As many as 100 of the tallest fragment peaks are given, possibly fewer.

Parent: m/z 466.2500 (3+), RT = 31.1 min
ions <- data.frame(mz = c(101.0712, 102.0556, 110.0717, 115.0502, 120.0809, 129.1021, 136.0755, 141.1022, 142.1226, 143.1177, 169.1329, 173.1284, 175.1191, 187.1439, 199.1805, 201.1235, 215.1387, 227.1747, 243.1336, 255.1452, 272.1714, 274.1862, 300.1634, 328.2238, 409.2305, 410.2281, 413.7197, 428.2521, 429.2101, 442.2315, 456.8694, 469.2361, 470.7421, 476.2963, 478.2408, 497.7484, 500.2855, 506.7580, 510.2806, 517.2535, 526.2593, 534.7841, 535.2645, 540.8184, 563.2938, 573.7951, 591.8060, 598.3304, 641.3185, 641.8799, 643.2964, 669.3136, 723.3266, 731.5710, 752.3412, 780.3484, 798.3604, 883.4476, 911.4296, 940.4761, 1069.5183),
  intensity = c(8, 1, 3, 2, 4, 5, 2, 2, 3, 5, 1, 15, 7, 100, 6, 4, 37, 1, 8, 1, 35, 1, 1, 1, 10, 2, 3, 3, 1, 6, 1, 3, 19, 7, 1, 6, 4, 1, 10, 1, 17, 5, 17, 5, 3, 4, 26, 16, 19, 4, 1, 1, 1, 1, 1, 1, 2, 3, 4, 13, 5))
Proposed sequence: TLIEGK(gg)MTHPR
ID confidence: 99%
Theoretical neutral mass: 1395.7293 Da
Taxon: Mus musculus
Measured neutral mass: 1395.728 Da
Residues the ladder does not order: T1-L2
Peak identities: y1 +R (175.1191), y2 +P (272.1714), y3 +H (409.2305), y4 +T (510.2806), y5 +M (641.3185), y6 +K(gg) (883.4476), y6²⁺ (442.2315), y7 +G (940.4761), y7²⁺ (470.7421), y8 +E (1069.5183), y8²⁺ (535.2645), y9²⁺ +I (591.8060), b2 +TL (215.1387), b3 +I (328.2238), b9²⁺ (563.2938), y2-NH3 (255.1452), y8-H2O²⁺ (526.2593), a2 (187.1439), int(LI-CO) (199.1805), int(LI) (227.1747), int(IE) (243.1336), int(EGK(gg)) (429.2101), E immonium (102.0556), H immonium (110.0717)

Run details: Sample species: Mus musculus. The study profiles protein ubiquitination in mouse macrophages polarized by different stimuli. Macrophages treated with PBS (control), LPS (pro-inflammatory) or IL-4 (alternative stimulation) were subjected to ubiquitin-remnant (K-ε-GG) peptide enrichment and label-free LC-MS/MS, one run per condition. Experimental condition: material: macrophages; treatment: interleukin-4; extract: K-ε-GG ubiquitin remnant peptide enrichment. For digestion, trypsin was used. Recorded with HCD fragmentation (instrument: Q Exactive).